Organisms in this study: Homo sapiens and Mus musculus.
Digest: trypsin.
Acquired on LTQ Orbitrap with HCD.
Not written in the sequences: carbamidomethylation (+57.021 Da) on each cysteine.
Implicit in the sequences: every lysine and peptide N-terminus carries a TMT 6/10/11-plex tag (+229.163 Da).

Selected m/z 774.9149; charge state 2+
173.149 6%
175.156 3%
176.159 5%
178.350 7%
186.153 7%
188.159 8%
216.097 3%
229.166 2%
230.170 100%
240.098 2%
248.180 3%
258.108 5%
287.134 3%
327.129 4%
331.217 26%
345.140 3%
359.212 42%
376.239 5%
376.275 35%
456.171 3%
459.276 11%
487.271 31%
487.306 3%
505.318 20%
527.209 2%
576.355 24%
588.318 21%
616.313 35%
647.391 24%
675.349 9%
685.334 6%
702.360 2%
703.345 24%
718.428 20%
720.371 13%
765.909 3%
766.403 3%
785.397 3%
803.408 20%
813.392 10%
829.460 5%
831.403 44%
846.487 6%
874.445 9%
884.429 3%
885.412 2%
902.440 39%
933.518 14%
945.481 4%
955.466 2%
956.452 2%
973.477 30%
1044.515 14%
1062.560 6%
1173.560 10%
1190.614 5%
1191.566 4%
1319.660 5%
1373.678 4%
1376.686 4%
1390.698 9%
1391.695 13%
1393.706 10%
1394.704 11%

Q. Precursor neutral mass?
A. Multiplying (m/z − 1.00728) by 2 gives a neutral mass of 1547.815 Da.

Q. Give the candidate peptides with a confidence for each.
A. EQESQAAAEK, secure, 99%

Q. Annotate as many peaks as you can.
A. 216.097 = int. SQ; 230.170 = whole tag; 240.098 = int. QE-H2O; 258.108 = int. QE; 287.134 = int. SQA; 327.129 = int. QES-H2O; 331.217 = a1; 345.140 = int. QES; 359.212 = b1; 376.275 = y1; 459.276 = a2; 487.271 = b2; 487.306 = y2-H2O; 505.318 = y2; 576.355 = y3; 588.318 = a3; 616.313 = b3; 647.391 = y4; 675.349 = a4; 685.334 = b4-H2O; 703.345 = b4; 718.428 = y5; 765.909 = precursor-H2O^2; 766.403 = precursor-NH3^2; 803.408 = a5; 813.392 = b5-H2O; 829.460 = y6-NH3; 831.403 = b5; 846.487 = y6; 874.445 = a6; 884.429 = b6-H2O; 885.412 = b6-NH3; 902.440 = b6; 933.518 = y7; 945.481 = a7; 955.466 = b7-H2O; 956.452 = b7-NH3; 973.477 = b7; 1044.515 = b8; 1062.560 = y8; 1173.560 = b9; 1190.614 = y9

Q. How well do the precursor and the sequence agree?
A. The calculated m/z is 774.9171, so the error is -2.9 ppm.

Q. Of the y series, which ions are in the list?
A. y1, y2, y3, y4, y5, y6, y7, y8 and y9.

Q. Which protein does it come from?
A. Myomegalin (PDE4DIP, Q5VU43, Homo sapiens), residues 656 to 665.